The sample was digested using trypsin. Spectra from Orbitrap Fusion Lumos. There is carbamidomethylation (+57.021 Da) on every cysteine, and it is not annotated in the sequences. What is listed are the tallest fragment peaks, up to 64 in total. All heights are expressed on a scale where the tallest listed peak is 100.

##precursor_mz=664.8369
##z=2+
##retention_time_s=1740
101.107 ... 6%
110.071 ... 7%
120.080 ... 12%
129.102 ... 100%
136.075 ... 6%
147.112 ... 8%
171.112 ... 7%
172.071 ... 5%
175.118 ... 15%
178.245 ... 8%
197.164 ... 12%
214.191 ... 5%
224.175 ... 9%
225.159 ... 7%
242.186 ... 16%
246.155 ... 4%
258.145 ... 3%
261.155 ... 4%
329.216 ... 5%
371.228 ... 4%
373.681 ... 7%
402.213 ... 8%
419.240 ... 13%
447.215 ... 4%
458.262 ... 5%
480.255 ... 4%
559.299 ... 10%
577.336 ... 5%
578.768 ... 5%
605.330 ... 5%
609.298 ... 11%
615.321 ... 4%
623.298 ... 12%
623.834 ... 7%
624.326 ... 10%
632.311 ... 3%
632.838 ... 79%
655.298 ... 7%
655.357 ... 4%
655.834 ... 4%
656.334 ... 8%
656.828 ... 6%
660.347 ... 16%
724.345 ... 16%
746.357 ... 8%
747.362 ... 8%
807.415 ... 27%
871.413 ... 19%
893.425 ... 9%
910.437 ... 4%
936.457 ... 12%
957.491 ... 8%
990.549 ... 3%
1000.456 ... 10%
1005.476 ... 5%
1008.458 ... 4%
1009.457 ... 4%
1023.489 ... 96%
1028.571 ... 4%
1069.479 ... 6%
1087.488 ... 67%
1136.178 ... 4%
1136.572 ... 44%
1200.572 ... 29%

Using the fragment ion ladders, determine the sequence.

For the precursor at m/z 664.8369 in charge state 2+, the neutral mass is 1327.659 Da.

y series read C-terminus first; origin at water plus a proton (19.018):
y1 175.118: +156.100 = R
y3 419.240: +244.122 = possibly F + P, or L/I + M
y5 623.298: +204.058 = possibly G + M(+15.99)
y6 724.345: +101.047 = T
y7 871.413: +147.068 = F
y8 1000.456: +129.043 = E
y9 1087.488: +87.032 = S
y10 1200.572: +113.084 = L/I
Last y ion to whole peptide (MH+): 128.09 = K

b ladder (N-terminus first), start = proton (1.007):
b2 242.186: +241.179 = possibly K + L/I
b3 329.216: +87.030 = S
b4 458.262: +129.046 = E
b5 605.330: +147.068 = F
b 910.437: +305.107 = a stretch that the mass alone does not identify
From the last b ion up to MH+ less water: 400.22 = a stretch that the mass alone does not identify

Combined: KLSEFT[204.058][244.122]R. These steps give only the mass of each gap. I and L are not distinguished.

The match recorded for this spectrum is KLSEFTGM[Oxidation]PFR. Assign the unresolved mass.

GM[Oxidation] weighs 204.057, for the gap of 204.058.
PF weighs 244.121, for the gap of 244.122.
Peptide mass: 1327.659 Da (calculated).

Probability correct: 99%
Peaks accounted for: a1 101.107, imm. F 120.080, y1 175.118, a2 214.191, b2-H2O 224.175, b2-NH3 225.159, b2 242.186, b3 329.216, y3-NH3 402.213, y3 419.240, b4 458.262, y5-CH4SO 559.299, a5 577.336, b5 605.330, y5 623.298, precursor-CH4SO^2 632.838, precursor-H2O^2 655.834, y6-CH4SO 660.347, y6 724.345, y7-CH4SO 807.415, y7 871.413, b8 910.437, y8-CH4SO 936.457, y8 1000.456, y9-CH4SO 1023.489, y9-H2O 1069.479, y9 1087.488, y10-CH4SO 1136.572, y10 1200.572
Probable second peptide in the scan: GNFDFHEAYAR (2+), giving b2 172.071, y2 246.155, y4 480.255, y5 609.298, y6 746.357, y7 893.425, y8 1008.458